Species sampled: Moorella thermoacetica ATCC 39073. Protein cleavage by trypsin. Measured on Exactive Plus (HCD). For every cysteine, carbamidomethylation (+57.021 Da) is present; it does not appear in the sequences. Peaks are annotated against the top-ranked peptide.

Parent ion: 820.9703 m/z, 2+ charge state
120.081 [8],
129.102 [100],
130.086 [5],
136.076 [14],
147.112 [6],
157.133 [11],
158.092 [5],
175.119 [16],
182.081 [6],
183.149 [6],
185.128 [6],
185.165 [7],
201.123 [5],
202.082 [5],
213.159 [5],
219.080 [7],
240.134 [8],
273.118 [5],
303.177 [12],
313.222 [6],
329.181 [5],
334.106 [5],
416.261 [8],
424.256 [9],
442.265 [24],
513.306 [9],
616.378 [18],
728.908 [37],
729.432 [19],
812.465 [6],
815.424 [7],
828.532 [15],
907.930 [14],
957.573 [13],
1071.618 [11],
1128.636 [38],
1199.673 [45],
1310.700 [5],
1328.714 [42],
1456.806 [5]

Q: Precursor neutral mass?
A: Multiplying (m/z − 1.00728) by 2 gives a neutral mass of 1639.926 Da.

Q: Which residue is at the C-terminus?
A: Arginine, R.

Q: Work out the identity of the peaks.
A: 175.119 -> y1, 303.177 -> y3, 416.261 -> y4, 616.378 -> y6, 828.532 -> y8, 957.573 -> y9, 1071.618 -> y10, 1128.636 -> y11, 1199.673 -> y12, 1328.714 -> y13, 1456.806 -> y14, 728.908 -> y14^2, 185.128 -> b2, 313.222 -> b3, 442.265 -> b4, 513.306 -> b5, 158.092 -> y1-17, 1310.700 -> y13-18, 424.256 -> b4-18, 157.133 -> a2, 185.165 -> internal VI-28, 201.123 -> internal IS, 213.159 -> internal VI, 329.181 -> internal KEA

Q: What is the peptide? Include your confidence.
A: ALKEAGNEVISIIGAR
How sure: 0.99

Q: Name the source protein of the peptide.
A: Sulfide dehydrogenase (Flavoprotein) subunit SudB (Moth_1518, Q2RIB2), residues 119 to 134; the same sequence is also encoded elsewhere (other genes: 2).

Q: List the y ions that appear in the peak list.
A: y1, y3, y4, y6, y8, y9, y10, y11, y12, y13 and y14.